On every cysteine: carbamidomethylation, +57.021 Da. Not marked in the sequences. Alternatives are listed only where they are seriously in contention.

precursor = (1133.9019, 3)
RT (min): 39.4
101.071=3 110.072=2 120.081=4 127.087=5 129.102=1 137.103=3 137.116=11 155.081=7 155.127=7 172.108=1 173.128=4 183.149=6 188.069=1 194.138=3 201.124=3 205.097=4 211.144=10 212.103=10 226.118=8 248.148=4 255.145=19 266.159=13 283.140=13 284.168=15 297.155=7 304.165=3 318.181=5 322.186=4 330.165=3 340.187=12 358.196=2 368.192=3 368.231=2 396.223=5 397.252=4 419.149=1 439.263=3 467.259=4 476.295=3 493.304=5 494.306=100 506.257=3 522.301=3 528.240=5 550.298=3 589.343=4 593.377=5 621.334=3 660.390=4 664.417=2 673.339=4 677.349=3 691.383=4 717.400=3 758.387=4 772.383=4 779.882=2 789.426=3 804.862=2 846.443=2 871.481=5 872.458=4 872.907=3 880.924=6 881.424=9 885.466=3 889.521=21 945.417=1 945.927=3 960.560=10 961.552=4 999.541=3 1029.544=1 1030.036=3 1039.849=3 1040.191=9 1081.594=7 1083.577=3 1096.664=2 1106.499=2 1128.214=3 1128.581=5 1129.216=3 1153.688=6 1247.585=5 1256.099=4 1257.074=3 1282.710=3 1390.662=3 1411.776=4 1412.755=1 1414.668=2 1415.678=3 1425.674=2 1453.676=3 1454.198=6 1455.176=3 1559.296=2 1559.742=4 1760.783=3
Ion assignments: [(101.071, "immonium Q"), (110.072, "immonium H"), (127.087, "a2"), (137.116, "y1-H2O"), (155.081, "b2"), (155.127, "y1"), (183.149, "internal-PL-CO"), (194.138, "internal-GK[Label:13C(6)15N(2)]"), (211.144, "internal-PL"), (212.103, "b3"), (226.118, "internal-PQ"), (255.145, "a4"), (266.159, "y2-H2O"), (283.140, "b4"), (284.168, "y2"), (297.155, "internal-APQ"), (322.186, "internal-LAH"), (340.187, "internal-PLE"), (368.192, "internal-APQA"), (396.223, "internal-PQAV"), (397.252, "y3"), (476.295, "y4-H2O"), (494.306, "y4"), (522.301, "a7"), (550.298, "b7"), (589.343, "internal-PGLAHL"), (593.377, "y5"), (621.334, "b8"), (664.417, "y6"), (758.387, "b9"), (779.882, "b17^2"), (871.481, "b10"), (889.521, "y8"), (945.417, "b20^2"), (945.927, "b20^2 isotope"), (960.560, "y9"), (999.541, "b11"), (1096.664, "y10"), (1128.214, "precursor-NH3^3"), (1128.581, "b12"), (1153.688, "y11"), (1247.585, "b26-NH3^2"), (1256.099, "b26^2"), (1282.710, "y12"), (1411.776, "y13"), (1453.676, "b30^2"), (1559.296, "y30^2")]
Proposed sequence: GPGAPGLAHLQESQAGSDTDVEEGK[Label:13C(6)15N(2)]APQAVPLEK[Label:13C(6)15N(2)]
Conf.: 0.99
Formula: C132[13C]12H231N37[15N]4O53
Theoretical neutral mass: 3398.6925 Da
Precursor error: -2.5 ppm
Intensity explained: 68%
Source protein: Mediator of DNA damage checkpoint protein 1 (MDC1, Q14676)
Species: Homo sapiens
Precursor neutral mass: 3398.684 Da
Residues whose order the peaks leave open: G1-P2, P5-L7, S13-S17, D18-D20, P27-Q28

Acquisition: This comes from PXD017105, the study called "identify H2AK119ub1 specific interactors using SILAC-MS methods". The origin of the sample is Homo sapiens. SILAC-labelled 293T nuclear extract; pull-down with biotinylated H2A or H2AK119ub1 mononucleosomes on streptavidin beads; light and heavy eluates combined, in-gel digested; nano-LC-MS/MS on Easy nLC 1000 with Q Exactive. Recorded for this sample: strain: HEK293T; material: nuclear extract pull-down; extract: mononucleosome pull-down, in-gel digest; bait: H2AK119ub1 mononucleosome and unmodified H2A mononucleosome mixed. enzyme=trypsin. Which instrument and fragmentation? Q Exactive and HCD.